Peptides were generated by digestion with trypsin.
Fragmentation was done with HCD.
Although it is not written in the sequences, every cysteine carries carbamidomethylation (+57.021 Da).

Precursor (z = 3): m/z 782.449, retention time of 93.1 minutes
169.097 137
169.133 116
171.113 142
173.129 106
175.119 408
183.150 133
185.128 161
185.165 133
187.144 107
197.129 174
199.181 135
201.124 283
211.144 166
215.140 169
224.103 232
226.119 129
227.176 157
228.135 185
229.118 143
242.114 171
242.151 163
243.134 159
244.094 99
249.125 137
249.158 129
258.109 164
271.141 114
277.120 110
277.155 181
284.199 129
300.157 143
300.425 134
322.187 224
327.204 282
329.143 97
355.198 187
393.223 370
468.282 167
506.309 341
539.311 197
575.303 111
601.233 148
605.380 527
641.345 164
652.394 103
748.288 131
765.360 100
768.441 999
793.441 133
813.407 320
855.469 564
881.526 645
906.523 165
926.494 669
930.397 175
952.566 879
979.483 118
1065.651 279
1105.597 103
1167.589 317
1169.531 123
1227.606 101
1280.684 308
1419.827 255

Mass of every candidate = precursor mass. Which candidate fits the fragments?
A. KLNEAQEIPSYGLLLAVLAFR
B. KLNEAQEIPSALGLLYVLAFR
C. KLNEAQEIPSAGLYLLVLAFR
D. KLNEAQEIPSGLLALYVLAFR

Which one? D, KLNEAQEIPSGLLALYVLAFR. The b and y ion matches total 8 for A, 10 for B, 8 for C and 14 for D.

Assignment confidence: 99%
Peak identities: 171.11 [internal GL]; 175.12 [y1]; 183.15 [internal IP-CO]; 185.13 [internal LA]; 199.18 [internal LL-CO]; 211.14 [internal IP]; 215.14 [internal EI-CO]; 224.10 [internal PSG-H2O]; 227.18 [internal LL]; 228.14 [internal LN]; 242.11 [internal PSG]; 243.13 [internal EI]; 244.09 [internal NE]; 249.16 [internal LY-CO]; 258.11 [internal QE]; 277.16 [internal LY]; 284.20 [internal GLL]; 322.19 [y2]; 329.14 [internal EAQ]; 355.20 [internal IPSG]; 393.22 [y3]; 468.28 [internal PSGLL]; 506.31 [y4]; 575.30 [b11-H2O 2+]; 605.38 [y5]; 768.44 [y6]; 813.41 [b7]; 881.53 [y7]; 926.49 [b8]; 952.57 [y8]; 1065.65 [y9]; 1167.59 [b11]; 1280.68 [b12]; 1419.83 [y13]